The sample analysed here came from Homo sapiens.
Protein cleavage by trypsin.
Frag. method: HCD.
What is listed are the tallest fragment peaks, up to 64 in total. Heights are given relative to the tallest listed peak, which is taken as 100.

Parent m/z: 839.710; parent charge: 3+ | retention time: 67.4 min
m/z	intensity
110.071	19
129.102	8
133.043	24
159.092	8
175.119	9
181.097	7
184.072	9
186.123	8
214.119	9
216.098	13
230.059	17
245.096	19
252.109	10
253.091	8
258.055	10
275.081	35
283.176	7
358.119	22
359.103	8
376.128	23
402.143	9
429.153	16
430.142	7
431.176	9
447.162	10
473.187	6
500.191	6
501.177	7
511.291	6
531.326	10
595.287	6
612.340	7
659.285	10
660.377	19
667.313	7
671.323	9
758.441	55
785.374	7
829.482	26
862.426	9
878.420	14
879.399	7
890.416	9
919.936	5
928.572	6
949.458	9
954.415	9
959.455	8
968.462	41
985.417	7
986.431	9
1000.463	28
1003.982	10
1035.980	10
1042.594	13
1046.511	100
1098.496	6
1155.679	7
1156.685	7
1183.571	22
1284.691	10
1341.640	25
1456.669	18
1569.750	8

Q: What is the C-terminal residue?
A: R, that is, arginine.

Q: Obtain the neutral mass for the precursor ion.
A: 2516.108 Da, obtained as 3 × (m/z − 1.00728).

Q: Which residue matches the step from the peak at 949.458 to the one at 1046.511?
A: Difference 97.053, in line with proline (P) (residue mass 97.053).

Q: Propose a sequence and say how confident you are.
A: C[Carbamidomethyl]NTAAPM[Oxidation]WLN[Deamidated]GTHPSSDEGIVSR, 90%; alternatively C[Carbamidomethyl]NTAAP[Oxidation]MWLN[Deamidated]GTHPSSDEGIVSR, 10%
Localization is not certain.

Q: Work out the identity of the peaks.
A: y10 = 1046.511; y18-CH4SO 2+ = 968.462; b2 = 275.081; y18 2+ = 1000.463; y13 = 1341.640; a1 = 133.043; b3 = 376.128; y11 = 1183.571; b3-H2O = 358.119; int(PM[Oxidation]) = 245.096; immonium H = 110.071; y14 = 1456.669; b4-H2O = 429.153; y16 2+ = 878.420; int(NT) = 216.098; int(PM[Oxidation]WLN[Deamidated]) = 659.285; b2-NH3 = 258.055; y19-CH4SO 2+ = 1003.982; y5 = 531.326; y19 2+ = 1035.980; b4 = 447.162; y9 = 949.458; y8 = 862.426; int(PM[Oxidation]W) = 431.176; y1 = 175.119; y13 2+ = 671.323; immonium W = 159.092; b3-NH3 = 359.103; y15 = 1569.750; b5-NH3 = 501.177; b4-NH3 = 430.142; y15 2+ = 785.374; b5-H2O = 500.191